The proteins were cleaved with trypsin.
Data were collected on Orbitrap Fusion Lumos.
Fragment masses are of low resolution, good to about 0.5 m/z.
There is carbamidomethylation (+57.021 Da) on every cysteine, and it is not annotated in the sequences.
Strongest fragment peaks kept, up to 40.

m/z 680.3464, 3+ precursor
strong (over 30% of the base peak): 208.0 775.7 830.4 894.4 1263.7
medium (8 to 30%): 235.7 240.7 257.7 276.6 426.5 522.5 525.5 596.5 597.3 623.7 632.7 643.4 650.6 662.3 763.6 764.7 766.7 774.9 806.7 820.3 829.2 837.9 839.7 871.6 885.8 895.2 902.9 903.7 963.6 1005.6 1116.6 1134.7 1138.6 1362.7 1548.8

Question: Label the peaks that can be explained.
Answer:
m/z 632.7: y10²⁺
m/z 650.6: y5
m/z 763.6: y6
m/z 774.9: y12²⁺
m/z 830.4: y13-H2O²⁺ or y13-NH3²⁺
m/z 902.9: y14²⁺
m/z 1005.6: y8
m/z 1116.6: y9-H2O
m/z 1134.7: y9
m/z 1263.7: y10
m/z 1362.7: y11
m/z 1548.8: y12

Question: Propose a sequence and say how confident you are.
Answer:
1. SFQQWVEENKLKFQDL (99%)

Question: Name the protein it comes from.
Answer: NmrA-like family domain-containing protein 1 (LOC110091286, A0ABM5FIF1), residues 281 to 296.

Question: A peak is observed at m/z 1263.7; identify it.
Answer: m/z 1263.7 is due to y10, that is, the last 10 residues (EENKLKFQDL), charge 1+.